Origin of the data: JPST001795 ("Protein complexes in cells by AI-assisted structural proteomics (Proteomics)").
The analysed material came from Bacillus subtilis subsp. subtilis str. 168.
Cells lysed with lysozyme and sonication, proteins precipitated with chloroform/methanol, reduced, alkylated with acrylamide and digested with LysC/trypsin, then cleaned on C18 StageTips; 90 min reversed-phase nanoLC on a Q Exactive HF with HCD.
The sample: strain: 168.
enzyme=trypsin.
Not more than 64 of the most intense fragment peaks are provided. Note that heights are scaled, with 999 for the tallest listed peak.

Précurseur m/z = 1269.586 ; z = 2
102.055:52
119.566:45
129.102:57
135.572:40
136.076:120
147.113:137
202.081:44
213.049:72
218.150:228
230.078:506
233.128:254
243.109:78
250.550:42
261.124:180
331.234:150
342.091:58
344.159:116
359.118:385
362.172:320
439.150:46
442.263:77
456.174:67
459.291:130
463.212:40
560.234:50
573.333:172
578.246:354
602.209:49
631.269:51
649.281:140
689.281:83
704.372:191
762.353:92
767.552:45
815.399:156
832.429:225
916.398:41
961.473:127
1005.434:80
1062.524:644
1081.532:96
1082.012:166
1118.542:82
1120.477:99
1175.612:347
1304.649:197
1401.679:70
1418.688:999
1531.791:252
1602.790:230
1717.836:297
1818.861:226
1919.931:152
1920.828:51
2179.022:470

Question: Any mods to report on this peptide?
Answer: No, none.

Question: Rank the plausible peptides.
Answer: NDEPYTTDAINEITEQMNQLAK
Est. probability: 0.99
Not ruled out: none found

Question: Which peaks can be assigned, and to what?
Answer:
  1418.69 y12
  1062.52 y9
  230.08 b2
  359.12 b3
  578.25 internal-PYTTD
  1175.61 y10
  362.17 internal-PYT
  1717.84 y15
  233.13 internal-PY-CO
  1531.79 y13
  1602.79 y14
  218.15 y2
  1818.86 y16
  832.43 y7
  1304.65 y11
  704.37 y6
  261.12 internal-PY
  573.33 y5
  1082.01 y19-NH3++
  815.40 y7-NH3
  1919.93 y17
  331.23 y3
  649.28 internal-PYTTDA
  147.11 y1
  459.29 y4
  961.47 y8
  136.08 imm Y
  344.16 internal-PYT-H2O
  1120.48 b10
  1081.53 y19-H2O++
  243.11 internal-NQ
  442.26 y4-NH3
  213.05 b2-NH3
  1401.68 y12-NH3
  456.17 b4
  342.09 b3-NH3
  129.10 y1-H2O
  102.06 imm E
  602.21 b5-NH3
  439.15 b4-NH3
  202.08 a2

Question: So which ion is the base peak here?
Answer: m/z 1418.688, ion y12, the last 12 residues (NEITEQMNQLAK), charge 1+.